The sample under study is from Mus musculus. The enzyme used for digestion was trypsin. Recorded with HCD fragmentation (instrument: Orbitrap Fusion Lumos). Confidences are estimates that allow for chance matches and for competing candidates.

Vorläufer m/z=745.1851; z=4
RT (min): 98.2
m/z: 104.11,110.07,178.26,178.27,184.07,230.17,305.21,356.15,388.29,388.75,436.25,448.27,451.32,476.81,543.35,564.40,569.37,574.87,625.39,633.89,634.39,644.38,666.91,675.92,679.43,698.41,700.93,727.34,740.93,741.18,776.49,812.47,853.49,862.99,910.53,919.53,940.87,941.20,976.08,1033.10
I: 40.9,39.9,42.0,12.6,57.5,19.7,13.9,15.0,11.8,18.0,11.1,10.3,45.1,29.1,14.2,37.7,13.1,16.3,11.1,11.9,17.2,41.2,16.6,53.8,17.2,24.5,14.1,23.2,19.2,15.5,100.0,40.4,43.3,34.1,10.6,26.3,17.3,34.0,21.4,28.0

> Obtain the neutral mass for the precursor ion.
Neutral mass = 4 × (m/z − 1.00728) = 2976.711 Da.

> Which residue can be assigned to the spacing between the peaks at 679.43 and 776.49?
The difference is 97.06, which corresponds to proline (P), residue mass 97.05.

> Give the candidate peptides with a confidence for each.
* [TMTpro]-MVVAK[TMTpro]EELDTLLNHPDIK[TMTpro] (prob. 0.99)

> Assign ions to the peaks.
imm(H) at 110.07, cleaved tag at 305.21, y4^2 at 388.75, b1 at 436.25, y5-18^2 at 448.27, y1 at 451.32, y2 at 564.40, b5^2 at 569.37, b6^2 at 633.89, b3 at 634.39, y3 at 679.43, b7^2 at 698.41, precursor-17^4 at 740.93, precursor-17^4 isotope at 741.18, y4 at 776.49, b9^2 at 812.47, b10^2 at 862.99, b11-18^2 at 910.53, b11^2 at 919.53, b12^2 at 976.08, b13^2 at 1033.10

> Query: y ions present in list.
y1, y2, y3 and y4.